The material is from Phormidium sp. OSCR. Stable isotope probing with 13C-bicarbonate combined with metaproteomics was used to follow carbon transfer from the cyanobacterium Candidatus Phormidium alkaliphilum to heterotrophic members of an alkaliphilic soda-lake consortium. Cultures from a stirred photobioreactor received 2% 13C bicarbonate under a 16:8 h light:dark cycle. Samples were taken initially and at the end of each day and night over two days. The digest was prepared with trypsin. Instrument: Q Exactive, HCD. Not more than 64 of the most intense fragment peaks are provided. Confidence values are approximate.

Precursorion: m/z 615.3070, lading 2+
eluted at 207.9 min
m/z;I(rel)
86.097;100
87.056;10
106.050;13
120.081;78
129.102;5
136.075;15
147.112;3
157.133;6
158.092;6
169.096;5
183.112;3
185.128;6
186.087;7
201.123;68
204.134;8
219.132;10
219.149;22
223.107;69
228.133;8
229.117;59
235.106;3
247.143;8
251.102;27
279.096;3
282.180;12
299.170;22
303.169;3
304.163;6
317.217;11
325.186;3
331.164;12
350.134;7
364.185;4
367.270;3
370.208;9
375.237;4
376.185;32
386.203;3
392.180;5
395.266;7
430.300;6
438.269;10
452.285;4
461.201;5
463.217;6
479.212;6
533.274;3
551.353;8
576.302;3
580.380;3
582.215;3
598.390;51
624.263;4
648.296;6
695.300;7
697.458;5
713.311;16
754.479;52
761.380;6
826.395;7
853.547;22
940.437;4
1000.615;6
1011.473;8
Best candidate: SYIDYAINALS
Match confidence: 50%
Could also be: SYLDYAINALS (50%)
The I/L forms fit the peaks equally well.
Precursor neutral mass: 1228.599 Da
What each peak is (best match):
- 86.10: immonium L/I
- 87.06: immonium N
- 106.05: y1
- 136.08: immonium Y
- 201.12: y2-H2O
- 219.13: y2
- 223.11: a2
- 251.10: b2
- 299.17: AIN internal
- 350.13: DYA internal
- 364.19: b3
- 370.21: AINA internal
- 386.20: y4-H2O
- 392.18: YID internal
- 461.20: b4-H2O
- 463.22: IDYA internal
- 479.21: b4
- 624.26: b5-H2O
- 695.30: b6-H2O
- 713.31: b6
- 826.40: b7
- 940.44: b8
- 1011.47: b9